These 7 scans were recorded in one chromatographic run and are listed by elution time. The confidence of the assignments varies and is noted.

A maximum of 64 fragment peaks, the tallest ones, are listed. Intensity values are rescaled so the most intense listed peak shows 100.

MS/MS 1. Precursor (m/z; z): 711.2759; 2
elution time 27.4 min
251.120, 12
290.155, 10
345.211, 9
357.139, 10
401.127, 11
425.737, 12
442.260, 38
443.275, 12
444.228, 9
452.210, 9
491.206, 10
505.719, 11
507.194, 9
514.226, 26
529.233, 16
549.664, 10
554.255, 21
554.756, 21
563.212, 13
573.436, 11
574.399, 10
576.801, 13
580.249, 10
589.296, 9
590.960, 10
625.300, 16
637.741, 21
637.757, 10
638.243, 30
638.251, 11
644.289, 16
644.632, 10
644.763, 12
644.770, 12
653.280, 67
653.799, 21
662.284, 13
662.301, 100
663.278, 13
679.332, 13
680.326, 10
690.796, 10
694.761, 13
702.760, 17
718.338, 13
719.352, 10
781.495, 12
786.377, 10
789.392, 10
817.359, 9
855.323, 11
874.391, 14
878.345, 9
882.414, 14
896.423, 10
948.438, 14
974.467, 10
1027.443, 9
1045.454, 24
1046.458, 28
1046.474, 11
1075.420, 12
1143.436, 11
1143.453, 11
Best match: FMGNSS[Phospho]EDALDR (confidence 0.50); FMGNS[Phospho]SEDALDR (confidence 0.40)
Fragment annotation, taking the likeliest candidate:
251.120, 12 = a2
290.155, 10 = ?
345.211, 9 = ?
357.139, 10 = ?
401.127, 11 = ?
425.737, 12 = ?
442.260, 38 = ?
443.275, 12 = ?
444.228, 9 = ?
452.210, 9 = ?
491.206, 10 = ?
505.719, 11 = ?
507.194, 9 = ?
514.226, 26 = ?
529.233, 16 = ?
549.664, 10 = ?
554.255, 21 = ?
554.756, 21 = ?
563.212, 13 = y10-H2O++
573.436, 11 = ?
574.399, 10 = ?
576.801, 13 = ?
580.249, 10 = ?
589.296, 9 = y5
590.960, 10 = ?
625.300, 16 = ?
637.741, 21 = y11++
637.757, 10 = ?
638.243, 30 = y11++ isotope
638.251, 11 = ?
644.289, 16 = ?
644.632, 10 = ?
644.763, 12 = ?
644.770, 12 = ?
653.280, 67 = ?
653.799, 21 = ?
662.284, 13 = prec-H3PO4++
662.301, 100 = ?
663.278, 13 = ?
679.332, 13 = ?
680.326, 10 = ?
690.796, 10 = ?
694.761, 13 = ?
702.760, 17 = prec-NH3++
718.338, 13 = y6
719.352, 10 = ?
781.495, 12 = ?
786.377, 10 = ?
789.392, 10 = ?
817.359, 9 = ?
855.323, 11 = ?
874.391, 14 = y8-H3PO4
878.345, 9 = ?
882.414, 14 = ?
896.423, 10 = ?
948.438, 14 = ?
974.467, 10 = ?
1027.443, 9 = ?
1045.454, 24 = y10-H3PO4
1046.458, 28 = y10-H3PO4 isotope
1046.474, 11 = ?
1075.420, 12 = ?
1143.436, 11 = y10
1143.453, 11 = ?

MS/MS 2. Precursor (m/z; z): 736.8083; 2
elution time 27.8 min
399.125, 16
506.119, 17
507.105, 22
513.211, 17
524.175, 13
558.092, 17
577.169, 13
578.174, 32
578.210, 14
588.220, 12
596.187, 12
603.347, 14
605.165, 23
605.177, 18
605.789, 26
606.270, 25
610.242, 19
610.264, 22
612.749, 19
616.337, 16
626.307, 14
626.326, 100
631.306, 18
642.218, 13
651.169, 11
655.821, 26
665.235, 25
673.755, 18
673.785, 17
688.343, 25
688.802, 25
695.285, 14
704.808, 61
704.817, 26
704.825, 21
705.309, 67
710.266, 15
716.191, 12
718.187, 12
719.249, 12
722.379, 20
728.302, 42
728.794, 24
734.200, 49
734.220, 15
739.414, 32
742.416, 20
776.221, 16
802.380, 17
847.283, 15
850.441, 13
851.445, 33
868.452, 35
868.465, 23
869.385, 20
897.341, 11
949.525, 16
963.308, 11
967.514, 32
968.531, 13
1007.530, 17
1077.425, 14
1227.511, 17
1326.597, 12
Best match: M[Oxidation]DY[Phospho]VEINIDHK (confidence 0.99)
Fragment annotation:
399.125, 16 = ?
506.119, 17 = ?
507.105, 22 = ?
513.211, 17 = ?
524.175, 13 = ?
558.092, 17 = ?
577.169, 13 = a4
578.174, 32 = ?
578.210, 14 = ?
588.220, 12 = ?
596.187, 12 = ?
603.347, 14 = ?
605.165, 23 = b4
605.177, 18 = ?
605.789, 26 = y9++
606.270, 25 = ?
610.242, 19 = ?
610.264, 22 = ?
612.749, 19 = ?
616.337, 16 = ?
626.307, 14 = ?
626.326, 100 = y5
631.306, 18 = ?
642.218, 13 = ?
651.169, 11 = ?
655.821, 26 = ?
665.235, 25 = ?
673.755, 18 = ?
673.785, 17 = ?
688.343, 25 = ?
688.802, 25 = ?
695.285, 14 = ?
704.808, 61 = prec-CH4SO++
704.817, 26 = ?
704.825, 21 = ?
705.309, 67 = prec-CH4SO++ isotope
710.266, 15 = ?
716.191, 12 = b5-H2O
718.187, 12 = ?
719.249, 12 = ?
722.379, 20 = y6-NH3
728.302, 42 = prec-NH3++
728.794, 24 = ?
734.200, 49 = b5
734.220, 15 = ?
739.414, 32 = y6
742.416, 20 = ?
776.221, 16 = ?
802.380, 17 = ?
847.283, 15 = b6
850.441, 13 = y7-H2O
851.445, 33 = ?
868.452, 35 = y7
868.465, 23 = ?
869.385, 20 = ?
897.341, 11 = b7-CH4SO
949.525, 16 = y8-H2O
963.308, 11 = ?
967.514, 32 = y8
968.531, 13 = ?
1007.530, 17 = ?
1077.425, 14 = ?
1227.511, 17 = ?
1326.597, 12 = ?

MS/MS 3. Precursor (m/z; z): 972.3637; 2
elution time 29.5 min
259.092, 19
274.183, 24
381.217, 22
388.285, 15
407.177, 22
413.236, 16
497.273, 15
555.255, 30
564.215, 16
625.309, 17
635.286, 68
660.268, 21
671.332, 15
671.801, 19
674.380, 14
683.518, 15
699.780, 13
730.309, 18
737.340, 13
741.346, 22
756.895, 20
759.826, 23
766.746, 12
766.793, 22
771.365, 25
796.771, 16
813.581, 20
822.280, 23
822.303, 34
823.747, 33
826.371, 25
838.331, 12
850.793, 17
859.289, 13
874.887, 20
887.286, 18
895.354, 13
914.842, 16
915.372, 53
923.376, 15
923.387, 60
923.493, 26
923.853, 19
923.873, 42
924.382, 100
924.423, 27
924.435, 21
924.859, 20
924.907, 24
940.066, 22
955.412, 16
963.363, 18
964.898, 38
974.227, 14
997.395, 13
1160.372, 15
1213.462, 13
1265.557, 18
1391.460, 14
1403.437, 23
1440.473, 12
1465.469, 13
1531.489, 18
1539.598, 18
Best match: ALEVEES[Phospho]NS[Phospho]EDEASFK (confidence 0.70); ALEVEES[Phospho]NSEDEAS[Phospho]FK (confidence 0.10); ALEVEESNS[Phospho]EDEAS[Phospho]FK (confidence 0.05)
Fragment annotation, taking the likeliest candidate:
259.092, 19 = ?
274.183, 24 = ?
381.217, 22 = y3
388.285, 15 = ?
407.177, 22 = ?
413.236, 16 = b4
497.273, 15 = ?
555.255, 30 = ?
564.215, 16 = ?
625.309, 17 = ?
635.286, 68 = ?
660.268, 21 = ?
671.332, 15 = b6
671.801, 19 = ?
674.380, 14 = ?
683.518, 15 = ?
699.780, 13 = ?
730.309, 18 = ?
737.340, 13 = ?
741.346, 22 = ?
756.895, 20 = ?
759.826, 23 = ?
766.746, 12 = ?
766.793, 22 = y13-H3PO4++
771.365, 25 = ?
796.771, 16 = ?
813.581, 20 = ?
822.280, 23 = ?
822.303, 34 = ?
823.747, 33 = ?
826.371, 25 = ?
838.331, 12 = b7
850.793, 17 = ?
859.289, 13 = ?
874.887, 20 = ?
887.286, 18 = ?
895.354, 13 = ?
914.842, 16 = ?
915.372, 53 = ?
923.376, 15 = prec-H3PO4++
923.387, 60 = ?
923.493, 26 = ?
923.853, 19 = ?
923.873, 42 = ?
924.382, 100 = ?
924.423, 27 = ?
924.435, 21 = ?
924.859, 20 = ?
924.907, 24 = ?
940.066, 22 = ?
955.412, 16 = ?
963.363, 18 = prec-H2O++
964.898, 38 = ?
974.227, 14 = ?
997.395, 13 = ?
1160.372, 15 = ?
1213.462, 13 = ?
1265.557, 18 = ?
1391.460, 14 = ?
1403.437, 23 = ?
1440.473, 12 = ?
1465.469, 13 = ?
1531.489, 18 = y12
1539.598, 18 = ?

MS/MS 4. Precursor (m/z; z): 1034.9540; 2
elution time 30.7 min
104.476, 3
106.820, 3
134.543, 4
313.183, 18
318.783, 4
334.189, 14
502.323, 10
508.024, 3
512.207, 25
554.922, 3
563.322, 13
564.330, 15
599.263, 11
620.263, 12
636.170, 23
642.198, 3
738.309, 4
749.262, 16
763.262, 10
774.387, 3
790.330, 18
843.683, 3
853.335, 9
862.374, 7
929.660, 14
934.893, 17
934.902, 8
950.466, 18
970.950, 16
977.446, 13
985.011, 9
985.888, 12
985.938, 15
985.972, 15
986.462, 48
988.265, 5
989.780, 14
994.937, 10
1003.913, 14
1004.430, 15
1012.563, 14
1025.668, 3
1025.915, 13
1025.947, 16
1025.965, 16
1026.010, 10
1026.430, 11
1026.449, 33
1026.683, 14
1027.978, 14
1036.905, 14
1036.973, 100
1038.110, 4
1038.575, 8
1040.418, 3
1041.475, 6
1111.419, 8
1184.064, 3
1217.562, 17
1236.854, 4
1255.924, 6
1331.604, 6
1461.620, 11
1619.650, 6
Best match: TTKT[Phospho]PEDGDYSYEIIEK (confidence 0.65); T[Phospho]TKTPEDGDYSYEIIEK (confidence 0.15); TT[Phospho]KTPEDGDYSYEIIEK (confidence 0.05)
Fragment annotation, taking the likeliest candidate:
104.476, 3 = ?
106.820, 3 = ?
134.543, 4 = ?
313.183, 18 = ?
318.783, 4 = ?
334.189, 14 = ?
502.323, 10 = y4
508.024, 3 = ?
512.207, 25 = b4
554.922, 3 = ?
563.322, 13 = ?
564.330, 15 = ?
599.263, 11 = ?
620.263, 12 = ?
636.170, 23 = ?
642.198, 3 = ?
738.309, 4 = b6
749.262, 16 = ?
763.262, 10 = ?
774.387, 3 = ?
790.330, 18 = ?
843.683, 3 = ?
853.335, 9 = b7
862.374, 7 = ?
929.660, 14 = ?
934.893, 17 = ?
934.902, 8 = ?
950.466, 18 = ?
970.950, 16 = ?
977.446, 13 = ?
985.011, 9 = ?
985.888, 12 = ?
985.938, 15 = ?
985.972, 15 = prec-H3PO4++
986.462, 48 = ?
988.265, 5 = ?
989.780, 14 = ?
994.937, 10 = ?
1003.913, 14 = ?
1004.430, 15 = ?
1012.563, 14 = ?
1025.668, 3 = ?
1025.915, 13 = ?
1025.947, 16 = prec-H2O++
1025.965, 16 = ?
1026.010, 10 = ?
1026.430, 11 = ?
1026.449, 33 = prec-NH3++
1026.683, 14 = ?
1027.978, 14 = ?
1036.905, 14 = ?
1036.973, 100 = ?
1038.110, 4 = ?
1038.575, 8 = ?
1040.418, 3 = ?
1041.475, 6 = ?
1111.419, 8 = ?
1184.064, 3 = ?
1217.562, 17 = ?
1236.854, 4 = ?
1255.924, 6 = ?
1331.604, 6 = y11
1461.620, 11 = ?
1619.650, 6 = ?

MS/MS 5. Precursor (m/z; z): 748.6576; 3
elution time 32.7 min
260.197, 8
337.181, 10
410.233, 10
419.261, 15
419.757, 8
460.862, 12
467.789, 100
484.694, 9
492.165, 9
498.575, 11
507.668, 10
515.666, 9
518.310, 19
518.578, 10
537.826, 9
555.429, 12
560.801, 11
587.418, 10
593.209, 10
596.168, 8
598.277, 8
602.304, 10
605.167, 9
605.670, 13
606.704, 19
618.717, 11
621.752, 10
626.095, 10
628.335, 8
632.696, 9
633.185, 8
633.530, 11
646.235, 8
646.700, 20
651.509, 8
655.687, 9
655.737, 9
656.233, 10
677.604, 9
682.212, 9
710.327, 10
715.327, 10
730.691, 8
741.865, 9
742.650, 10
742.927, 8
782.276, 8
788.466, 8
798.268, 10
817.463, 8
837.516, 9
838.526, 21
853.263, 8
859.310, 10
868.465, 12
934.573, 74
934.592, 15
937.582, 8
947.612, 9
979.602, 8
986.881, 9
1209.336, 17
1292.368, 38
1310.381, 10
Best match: RESES[Phospho]ES[Phospho]DETPPAAPQLIK (confidence 0.45); RES[Phospho]ESES[Phospho]DETPPAAPQLIK (confidence 0.40)
Fragment annotation, taking the likeliest candidate:
260.197, 8 = y2
337.181, 10 = ?
410.233, 10 = ?
419.261, 15 = y8++
419.757, 8 = ?
460.862, 12 = ?
467.789, 100 = y9++
484.694, 9 = ?
492.165, 9 = ?
498.575, 11 = ?
507.668, 10 = ?
515.666, 9 = ?
518.310, 19 = y10++
518.578, 10 = ?
537.826, 9 = ?
555.429, 12 = ?
560.801, 11 = ?
587.418, 10 = ?
593.209, 10 = ?
596.168, 8 = b9-H2O++
598.277, 8 = ?
602.304, 10 = ?
605.167, 9 = b9++
605.670, 13 = b9++ isotope
606.704, 19 = b10-H3PO4++
618.717, 11 = ?
621.752, 10 = ?
626.095, 10 = ?
628.335, 8 = ?
632.696, 9 = ?
633.185, 8 = ?
633.530, 11 = ?
646.235, 8 = ?
646.700, 20 = b10-H2O++
651.509, 8 = ?
655.687, 9 = b10++
655.737, 9 = ?
656.233, 10 = ?
677.604, 9 = ?
682.212, 9 = ?
710.327, 10 = ?
715.327, 10 = y13-NH3++
730.691, 8 = ?
741.865, 9 = ?
742.650, 10 = prec-H2O+++
742.927, 8 = ?
782.276, 8 = ?
788.466, 8 = ?
798.268, 10 = b6
817.463, 8 = ?
837.516, 9 = y8
838.526, 21 = ?
853.263, 8 = ?
859.310, 10 = ?
868.465, 12 = ?
934.573, 74 = y9
934.592, 15 = ?
937.582, 8 = ?
947.612, 9 = ?
979.602, 8 = ?
986.881, 9 = ?
1209.336, 17 = b9
1292.368, 38 = b10-H2O
1310.381, 10 = b10

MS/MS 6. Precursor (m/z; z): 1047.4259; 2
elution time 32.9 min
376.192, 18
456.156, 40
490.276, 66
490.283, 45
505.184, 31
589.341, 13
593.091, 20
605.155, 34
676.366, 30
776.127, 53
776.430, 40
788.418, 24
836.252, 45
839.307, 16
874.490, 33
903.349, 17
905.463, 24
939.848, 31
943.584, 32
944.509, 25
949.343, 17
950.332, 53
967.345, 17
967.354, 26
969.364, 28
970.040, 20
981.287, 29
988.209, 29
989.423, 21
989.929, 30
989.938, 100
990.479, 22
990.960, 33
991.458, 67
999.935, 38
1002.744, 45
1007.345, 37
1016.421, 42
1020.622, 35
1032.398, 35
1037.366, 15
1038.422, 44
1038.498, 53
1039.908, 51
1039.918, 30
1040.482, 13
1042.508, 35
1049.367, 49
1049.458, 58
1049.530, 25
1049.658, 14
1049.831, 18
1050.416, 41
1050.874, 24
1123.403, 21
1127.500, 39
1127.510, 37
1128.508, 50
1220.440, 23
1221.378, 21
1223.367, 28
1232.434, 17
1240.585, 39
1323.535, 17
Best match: SEC[Carbamidomethyl]QDM[Oxidation]SLSS[Phospho]PTSVLGGSR (confidence 0.70); SEC[Carbamidomethyl]QDM[Oxidation]SLSSPTS[Phospho]VLGGSR (confidence 0.05); SEC[Carbamidomethyl]QDM[Oxidation]SLSSPTSVLGGS[Phospho]R (confidence 0.05)
Fragment annotation, taking the likeliest candidate:
376.192, 18 = y4
456.156, 40 = ?
490.276, 66 = ?
490.283, 45 = ?
505.184, 31 = ?
589.341, 13 = ?
593.091, 20 = ?
605.155, 34 = ?
676.366, 30 = ?
776.127, 53 = ?
776.430, 40 = y8
788.418, 24 = ?
836.252, 45 = b7-H2O
839.307, 16 = ?
874.490, 33 = ?
903.349, 17 = b8-CH4SO
905.463, 24 = ?
939.848, 31 = ?
943.584, 32 = ?
944.509, 25 = ?
949.343, 17 = b8-H2O
950.332, 53 = b8-NH3
967.345, 17 = b8
967.354, 26 = ?
969.364, 28 = ?
970.040, 20 = ?
981.287, 29 = ?
988.209, 29 = ?
989.423, 21 = ?
989.929, 30 = ?
989.938, 100 = ?
990.479, 22 = ?
990.960, 33 = ?
991.458, 67 = ?
999.935, 38 = ?
1002.744, 45 = ?
1007.345, 37 = ?
1016.421, 42 = ?
1020.622, 35 = ?
1032.398, 35 = ?
1037.366, 15 = b9-NH3
1038.422, 44 = prec-H2O++
1038.498, 53 = ?
1039.908, 51 = ?
1039.918, 30 = ?
1040.482, 13 = y10
1042.508, 35 = ?
1049.367, 49 = ?
1049.458, 58 = ?
1049.530, 25 = ?
1049.658, 14 = ?
1049.831, 18 = ?
1050.416, 41 = ?
1050.874, 24 = ?
1123.403, 21 = b10-H3PO4
1127.500, 39 = ?
1127.510, 37 = y11
1128.508, 50 = y11 isotope
1220.440, 23 = b11-H3PO4
1221.378, 21 = b10
1223.367, 28 = ?
1232.434, 17 = ?
1240.585, 39 = y12
1323.535, 17 = ?

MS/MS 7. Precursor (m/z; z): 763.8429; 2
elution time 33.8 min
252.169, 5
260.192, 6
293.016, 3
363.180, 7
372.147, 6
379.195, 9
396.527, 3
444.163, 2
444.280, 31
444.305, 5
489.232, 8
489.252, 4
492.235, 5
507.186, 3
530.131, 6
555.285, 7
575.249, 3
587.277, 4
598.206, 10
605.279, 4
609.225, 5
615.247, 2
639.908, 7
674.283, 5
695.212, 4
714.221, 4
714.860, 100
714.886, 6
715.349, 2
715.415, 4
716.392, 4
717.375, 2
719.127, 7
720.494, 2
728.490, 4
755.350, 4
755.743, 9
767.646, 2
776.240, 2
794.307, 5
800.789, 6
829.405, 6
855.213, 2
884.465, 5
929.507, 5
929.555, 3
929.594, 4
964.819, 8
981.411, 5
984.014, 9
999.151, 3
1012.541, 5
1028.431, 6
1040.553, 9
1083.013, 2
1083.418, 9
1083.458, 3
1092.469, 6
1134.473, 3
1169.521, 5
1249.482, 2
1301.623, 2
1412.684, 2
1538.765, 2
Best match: [Gln->pyro-Glu]-QASFT[Phospho]DVRDPSLK (confidence 0.55); [Gln->pyro-Glu]-QAS[Phospho]FTDVRDPSLK (confidence 0.35)
Fragment annotation, taking the likeliest candidate:
252.169, 5 = ?
260.192, 6 = y2
293.016, 3 = ?
363.180, 7 = ?
372.147, 6 = ?
379.195, 9 = ?
396.527, 3 = ?
444.163, 2 = ?
444.280, 31 = y4
444.305, 5 = ?
489.232, 8 = ?
489.252, 4 = ?
492.235, 5 = ?
507.186, 3 = ?
530.131, 6 = ?
555.285, 7 = ?
575.249, 3 = ?
587.277, 4 = ?
598.206, 10 = ?
605.279, 4 = ?
609.225, 5 = ?
615.247, 2 = b6-H3PO4
639.908, 7 = ?
674.283, 5 = ?
695.212, 4 = b6-H2O
714.221, 4 = ?
714.860, 100 = prec-H3PO4++
714.886, 6 = ?
715.349, 2 = ?
715.415, 4 = y6
716.392, 4 = ?
717.375, 2 = ?
719.127, 7 = ?
720.494, 2 = ?
728.490, 4 = ?
755.350, 4 = ?
755.743, 9 = ?
767.646, 2 = ?
776.240, 2 = ?
794.307, 5 = ?
800.789, 6 = ?
829.405, 6 = ?
855.213, 2 = ?
884.465, 5 = ?
929.507, 5 = y8
929.555, 3 = ?
929.594, 4 = ?
964.819, 8 = ?
981.411, 5 = ?
984.014, 9 = ?
999.151, 3 = ?
1012.541, 5 = y9-H3PO4
1028.431, 6 = ?
1040.553, 9 = ?
1083.013, 2 = ?
1083.418, 9 = b9
1083.458, 3 = ?
1092.469, 6 = ?
1134.473, 3 = ?
1169.521, 5 = b11-H3PO4
1249.482, 2 = b11-H2O
1301.623, 2 = ?
1412.684, 2 = ?
1538.765, 2 = ?

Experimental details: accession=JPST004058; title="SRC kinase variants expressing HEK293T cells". Sampled organism(s): Homo sapiens. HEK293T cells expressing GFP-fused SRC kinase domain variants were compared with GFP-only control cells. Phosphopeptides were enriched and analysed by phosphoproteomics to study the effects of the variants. The sample: strain: HEK293T; material: cell lysate; extract: TiO2 phosphopeptide enrichment. The digesting enzyme was trypsin.